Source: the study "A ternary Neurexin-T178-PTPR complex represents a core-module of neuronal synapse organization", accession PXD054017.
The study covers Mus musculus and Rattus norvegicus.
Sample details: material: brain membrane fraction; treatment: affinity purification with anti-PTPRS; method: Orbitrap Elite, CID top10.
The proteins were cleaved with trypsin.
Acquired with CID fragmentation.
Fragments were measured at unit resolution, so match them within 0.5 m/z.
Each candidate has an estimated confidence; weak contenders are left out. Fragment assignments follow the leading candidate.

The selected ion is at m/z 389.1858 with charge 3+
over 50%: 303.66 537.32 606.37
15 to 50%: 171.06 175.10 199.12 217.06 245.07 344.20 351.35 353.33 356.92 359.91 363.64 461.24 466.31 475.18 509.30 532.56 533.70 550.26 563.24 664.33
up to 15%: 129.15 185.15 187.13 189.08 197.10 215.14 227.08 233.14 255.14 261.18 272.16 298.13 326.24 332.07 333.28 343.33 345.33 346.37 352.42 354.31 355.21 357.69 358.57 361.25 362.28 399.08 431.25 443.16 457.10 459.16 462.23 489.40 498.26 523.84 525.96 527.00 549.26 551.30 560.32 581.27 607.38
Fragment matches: 175.10: y1 +R, 272.16: y2 +P, 509.30: y5 +S(-h2o)AP, 606.37: y6 +P, 303.66: y6(2+), 353.33: y7(2+) +V, 475.18: y9(2+) +ED, 217.06: b2 +TD, 461.24: b4 +ED, 560.32: b5 +V, 363.64: b7(2+) +PS(-h2o), 199.12: b2-18, 443.16: b4-18, 189.08: a2, 255.14: y5(2+) or y2-17, 462.23: b4+i, 607.38: y6+i
Top hit: TDEDVPS(-h2o)APPR
Confidence: 90%
Also possible: none
Theoretical neutral mass: 1164.5411 Da | Share of listed intensity explained: 42% | Backbone bonds with an ion: 7 of 10 | Neutral mass: 1164.536 Da